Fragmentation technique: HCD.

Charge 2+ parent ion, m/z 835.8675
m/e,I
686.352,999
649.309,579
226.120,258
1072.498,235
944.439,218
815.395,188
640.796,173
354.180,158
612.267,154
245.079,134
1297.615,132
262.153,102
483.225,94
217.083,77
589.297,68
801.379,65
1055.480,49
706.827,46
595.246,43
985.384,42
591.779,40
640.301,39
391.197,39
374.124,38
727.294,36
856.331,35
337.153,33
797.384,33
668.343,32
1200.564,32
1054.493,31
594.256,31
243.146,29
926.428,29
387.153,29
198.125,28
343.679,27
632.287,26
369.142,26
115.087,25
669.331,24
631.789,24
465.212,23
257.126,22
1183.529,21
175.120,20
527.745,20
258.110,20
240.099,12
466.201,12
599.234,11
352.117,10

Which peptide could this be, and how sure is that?
1. DEEPQQEEPPTESR - 0.99

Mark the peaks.
y1+ +R: 175.12
y2+ +S: 262.15
y3+ +E: 391.20
y5+ +PT: 589.30
y6+ +P: 686.35
y7+ +E: 815.40
y8+ +E: 944.44
y9+ +Q: 1072.50
y10+ +Q: 1200.56
y11+ +P: 1297.62
y11++: 649.31
b2+ +DE: 245.08
b3+ +E: 374.12
b5+ +PQ: 599.23
b6+ +Q: 727.29
b7+ +E: 856.33
b8+ +E: 985.38
y6-H2O+: 668.34
y6-NH3+: 669.33
y7-H2O+: 797.38
y8-H2O+: 926.43
y9-H2O+: 1054.49
y9-NH3+: 1055.48
y9-H2O++: 527.75
y10-NH3+: 1183.53
y10-H2O++: 591.78
y11-H2O++: 640.30
y11-NH3++: 640.80
a2+: 217.08
int. PQ-CO: 198.13
int. PQ: 226.12
int. QE-H2O: 240.10
int. QQ: 257.13
int. QE: 258.11
int. PQQ: 354.18
int. QEE-H2O: 369.14
int. QEE: 387.15
int. EPQQ: 483.23
int. PQQEE: 612.27

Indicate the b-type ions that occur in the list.
b2, b3, b5, b6, b7 and b8.

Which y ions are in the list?
y1, y2, y3, y5, y6, y7, y8, y9, y10 and y11.